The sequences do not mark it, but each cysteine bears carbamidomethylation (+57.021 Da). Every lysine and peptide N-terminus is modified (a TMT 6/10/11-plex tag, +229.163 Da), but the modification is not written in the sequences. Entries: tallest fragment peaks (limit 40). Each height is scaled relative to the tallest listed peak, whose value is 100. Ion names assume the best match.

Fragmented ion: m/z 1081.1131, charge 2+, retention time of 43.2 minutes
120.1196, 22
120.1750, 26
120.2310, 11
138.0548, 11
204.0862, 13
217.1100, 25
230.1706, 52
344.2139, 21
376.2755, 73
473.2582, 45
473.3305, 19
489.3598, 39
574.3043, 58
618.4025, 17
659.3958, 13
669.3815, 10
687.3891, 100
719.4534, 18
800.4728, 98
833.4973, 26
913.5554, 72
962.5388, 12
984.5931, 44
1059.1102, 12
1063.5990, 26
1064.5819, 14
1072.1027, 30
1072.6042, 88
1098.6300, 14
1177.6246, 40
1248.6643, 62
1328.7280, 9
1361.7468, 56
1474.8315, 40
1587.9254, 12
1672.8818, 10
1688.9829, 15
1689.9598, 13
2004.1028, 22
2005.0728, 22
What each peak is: 376.2755 = y1, 489.3598 = y2, 618.4025 = y3, 719.4534 = y4, 833.4973 = y5, 962.5388 = y6, 1177.6246 = y8, 1248.6643 = y9, 1361.7468 = y10, 1474.8315 = y11, 1587.9254 = y12, 1688.9829 = y13, 344.2139 = b1, 473.2582 = b2, 574.3043 = b3, 687.3891 = b4, 800.4728 = b5, 913.5554 = b6, 984.5931 = b7, 1098.6300 = b8, 1328.7280 = b10, 669.3815 = b4-H2O, 659.3958 = a4, 1072.1027 = precursor-H2O++, 1072.6042 = precursor-NH3++, 230.1706 = whole tag
Proposed sequence: NETIILANTENTELK (confidence 99%)
PTMs: only the fixed ones; Molecular formula: C88[13C]8H163N21[15N]2O32; Mass error: +3.4 ppm; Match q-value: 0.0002; Protein match: Twinfilin-1 (Twf1, Q5RJR2); Protein positions: 209-223; Organism: Rattus norvegicus

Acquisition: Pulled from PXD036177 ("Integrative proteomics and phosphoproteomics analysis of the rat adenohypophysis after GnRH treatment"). The sample material stems from Rattus norvegicus. Recorded for this sample: material: adenohypophysis; multiplexed conditions: negative control and GnRH (gonadorelin) treated. Cleaved with trypsin. Acquisition: HCD on Q Exactive HF.